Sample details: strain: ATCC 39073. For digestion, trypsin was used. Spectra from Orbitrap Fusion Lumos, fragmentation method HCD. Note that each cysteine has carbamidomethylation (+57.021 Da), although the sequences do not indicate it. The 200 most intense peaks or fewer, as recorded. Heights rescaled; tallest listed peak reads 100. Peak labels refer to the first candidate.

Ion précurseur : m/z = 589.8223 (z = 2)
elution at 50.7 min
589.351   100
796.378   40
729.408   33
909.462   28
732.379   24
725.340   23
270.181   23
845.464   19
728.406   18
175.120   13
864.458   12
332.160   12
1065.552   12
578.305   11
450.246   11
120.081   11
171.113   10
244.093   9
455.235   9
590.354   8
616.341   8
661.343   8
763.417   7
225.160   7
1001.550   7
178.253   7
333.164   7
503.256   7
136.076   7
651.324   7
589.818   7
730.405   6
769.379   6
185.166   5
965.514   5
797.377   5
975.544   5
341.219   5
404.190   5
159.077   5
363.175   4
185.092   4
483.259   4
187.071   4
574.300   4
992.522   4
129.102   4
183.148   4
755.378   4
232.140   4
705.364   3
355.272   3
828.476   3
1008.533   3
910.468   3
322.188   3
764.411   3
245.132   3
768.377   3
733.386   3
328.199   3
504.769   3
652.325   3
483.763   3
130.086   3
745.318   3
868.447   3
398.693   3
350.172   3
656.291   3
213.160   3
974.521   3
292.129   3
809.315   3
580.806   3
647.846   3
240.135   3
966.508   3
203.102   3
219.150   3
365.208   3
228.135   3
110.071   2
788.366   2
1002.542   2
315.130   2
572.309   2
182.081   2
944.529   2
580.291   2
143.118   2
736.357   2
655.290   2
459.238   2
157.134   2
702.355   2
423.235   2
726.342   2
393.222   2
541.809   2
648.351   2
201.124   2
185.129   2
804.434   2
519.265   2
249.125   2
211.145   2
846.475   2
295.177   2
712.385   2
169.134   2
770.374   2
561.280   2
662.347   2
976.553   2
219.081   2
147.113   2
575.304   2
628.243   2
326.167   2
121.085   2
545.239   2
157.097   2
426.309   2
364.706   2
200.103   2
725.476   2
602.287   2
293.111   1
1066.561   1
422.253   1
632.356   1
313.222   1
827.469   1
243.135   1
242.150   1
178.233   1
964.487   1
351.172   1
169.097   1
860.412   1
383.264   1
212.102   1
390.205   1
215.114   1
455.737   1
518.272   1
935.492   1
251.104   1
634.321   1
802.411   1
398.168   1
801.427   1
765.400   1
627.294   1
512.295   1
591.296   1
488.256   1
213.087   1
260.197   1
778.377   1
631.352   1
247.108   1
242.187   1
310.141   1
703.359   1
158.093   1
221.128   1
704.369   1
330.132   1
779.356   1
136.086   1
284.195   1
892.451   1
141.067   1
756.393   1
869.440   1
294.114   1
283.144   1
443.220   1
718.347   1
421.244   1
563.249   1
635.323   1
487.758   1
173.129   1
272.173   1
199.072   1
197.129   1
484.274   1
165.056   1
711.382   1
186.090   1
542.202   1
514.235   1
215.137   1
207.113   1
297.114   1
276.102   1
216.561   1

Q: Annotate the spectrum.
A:
| m/z | ion |
|---|---|
| 120.081 | immonium F |
| 121.085 | immonium F isotope |
| 129.102 | int GV-CO |
| 143.118 | a2 |
| 157.097 | int GV |
| 157.134 | int LA-CO |
| 158.093 | y1-NH3 |
| 171.113 | b2 |
| 175.120 | y1 |
| 185.129 | int LA |
| 185.166 | int VL-CO |
| 213.160 | int VL |
| 219.081 | int AM(+15.99) |
| 242.187 | a3 |
| 270.181 | b3 |
| 276.102 | int M(+15.99)Q |
| 284.195 | int VLA |
| 322.188 | y2 |
| 341.219 | int GVLA |
| 355.272 | a4 |
| 363.175 | y6++ |
| 383.264 | b4 |
| 393.222 | y3 |
| 398.693 | y7++ |
| 423.235 | y8-CH4SO++ |
| 450.246 | y4 |
| 455.235 | y8++ |
| 455.737 | y8++ isotope |
| 504.769 | y9++ |
| 561.280 | y5-NH3 |
| 578.305 | y5 |
| 589.818 | precursor++ |
| 661.343 | y6-CH4SO |
| 662.347 | y6-CH4SO isotope |
| 711.382 | b7-H2O |
| 725.340 | y6 |
| 726.342 | y6 isotope |
| 732.379 | y7-CH4SO |
| 733.386 | y7-CH4SO isotope |
| 779.356 | y7-NH3 |
| 796.378 | y7 |
| 797.377 | y7 isotope |
| 845.464 | y8-CH4SO |
| 909.462 | y8 |
| 910.468 | y8 isotope |
| 944.529 | y9-CH4SO |
| 1001.550 | y10-CH4SO |
| 1008.533 | y9 |
| 1065.552 | y10 |
| 1066.561 | y10 isotope |

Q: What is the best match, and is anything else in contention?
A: IGVLAM(+15.99)QGAFR 0.99
Probably co-isolated: DAGATFIVNDR/2 at m/z 589.80, with b2 187.071, b3 244.093, b4 315.130, y3 404.190, y4 503.256, b6 563.249, y5 616.341, y7 864.458, y8 935.492, y9 992.522